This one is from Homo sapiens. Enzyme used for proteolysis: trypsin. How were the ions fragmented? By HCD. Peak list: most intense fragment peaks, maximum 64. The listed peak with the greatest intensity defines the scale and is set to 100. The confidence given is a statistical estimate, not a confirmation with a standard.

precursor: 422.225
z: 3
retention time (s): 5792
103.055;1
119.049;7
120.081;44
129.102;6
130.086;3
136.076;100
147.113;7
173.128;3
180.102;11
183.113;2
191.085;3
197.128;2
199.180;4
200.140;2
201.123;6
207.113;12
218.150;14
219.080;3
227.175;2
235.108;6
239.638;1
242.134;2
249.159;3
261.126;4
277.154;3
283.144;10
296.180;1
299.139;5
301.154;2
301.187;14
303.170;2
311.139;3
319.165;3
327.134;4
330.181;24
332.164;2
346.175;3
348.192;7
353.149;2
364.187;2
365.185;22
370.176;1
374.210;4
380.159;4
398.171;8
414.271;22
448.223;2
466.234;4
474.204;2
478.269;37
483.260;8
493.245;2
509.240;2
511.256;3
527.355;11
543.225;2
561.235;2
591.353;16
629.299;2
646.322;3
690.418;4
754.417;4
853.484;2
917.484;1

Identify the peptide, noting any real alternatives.
LSFYYLIM(ox)AK (0.99)

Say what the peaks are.
ion	m/z
imm(F)	120.081
y1-H2O+	129.102
y1-NH3+	130.086
imm(Y)	136.076
y1+	147.113
a2+	173.128
b2-H2O+	183.113
int(M(ox)A-CO)	191.085
int(LI-CO)	199.180
y2-H2O+	200.140
b2+	201.123
int(SF-CO)	207.113
y2+	218.150
int(M(ox)A)	219.080
int(LI)	227.175
int(SF)	235.108
y4++	239.638
int(YL-CO)	249.159
int(IM(ox))	261.126
int(YL)	277.154
int(FY-CO)	283.144
y5++	296.180
int(YY-CO)	299.139
y3-CH4SO+	301.187
int(FY)	311.139
int(YY)	327.134
b3-H2O+	330.181
int(IM(ox)A)	332.164
b3+	348.192
y3+	365.185
int(LIM(ox))	374.210
int(SFY-H2O)	380.159
int(SFY)	398.171
y4-CH4SO+	414.271
int(FYY)	474.204
y4+	478.269
a4+	483.260
b4-H2O+	493.245
b4+	511.256
y5-CH4SO+	527.355
int(SFYY)	561.235
y5+	591.353
y6-CH4SO+	690.418
y6+	754.417
y7-CH4SO+	853.484
y7+	917.484

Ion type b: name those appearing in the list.
b2, b3 and b4.